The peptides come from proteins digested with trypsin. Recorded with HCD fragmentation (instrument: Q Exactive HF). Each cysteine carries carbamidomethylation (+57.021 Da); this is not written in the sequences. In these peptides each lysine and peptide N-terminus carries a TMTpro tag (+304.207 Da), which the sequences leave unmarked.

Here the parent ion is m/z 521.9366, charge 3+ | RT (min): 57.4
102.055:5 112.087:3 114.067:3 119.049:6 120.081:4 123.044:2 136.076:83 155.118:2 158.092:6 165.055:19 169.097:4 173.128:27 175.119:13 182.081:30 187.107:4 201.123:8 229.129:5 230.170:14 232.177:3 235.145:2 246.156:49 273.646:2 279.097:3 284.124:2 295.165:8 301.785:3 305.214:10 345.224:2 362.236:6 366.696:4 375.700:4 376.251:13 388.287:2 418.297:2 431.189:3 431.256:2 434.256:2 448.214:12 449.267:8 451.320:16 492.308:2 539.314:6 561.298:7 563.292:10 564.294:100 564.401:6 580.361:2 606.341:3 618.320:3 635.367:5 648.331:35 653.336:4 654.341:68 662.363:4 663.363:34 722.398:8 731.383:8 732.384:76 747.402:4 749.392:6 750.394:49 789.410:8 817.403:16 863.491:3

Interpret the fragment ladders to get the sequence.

The precursor appears at m/z 521.9366 with charge 3+; its neutral mass is 1562.788 Da.

y series, read from the C-terminus, beginning at water plus a proton (19.018):
y1 175.119: +156.101 = R
y2 246.156: +71.037 = A
y4 448.214: +202.058 = possibly A + M, or D + S (order not shown)
y5 561.298: +113.084 = L/I
y6 648.331: +87.033 = S
y7 747.402: +99.071 = V
Gap between the last y ion and the whole peptide (MH+): 816.39 = a gap (residues unknown)

We read the b series from the N-terminus, starting from a proton (1.007):
b1 376.251: +375.244 = A with the terminal +304.21
b2 539.314: +163.063 = Y
b3 654.341: +115.027 = D
b4 817.403: +163.062 = Y

Sequence with mass gaps: AYDYVSL[202.058 Da]AR. L is written for L/I.

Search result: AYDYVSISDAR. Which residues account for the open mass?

- SD: calculated 202.059, observed 202.058
Total: 1562.790 Da calculated, 1562.788 Da from the precursor.

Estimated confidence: confident
Fragment matches: y1 175.12, y2 246.16, y4 448.21, y5 561.30, y6 648.33, y7 747.40, b1 376.25, b2 539.31, b3 654.34, b4 817.40, y1-NH3 158.09, y2-NH3 229.13, y4-NH3 431.19, a4 789.41, imm. R-NH3 112.09, imm. Y 136.08, tag ion 305.21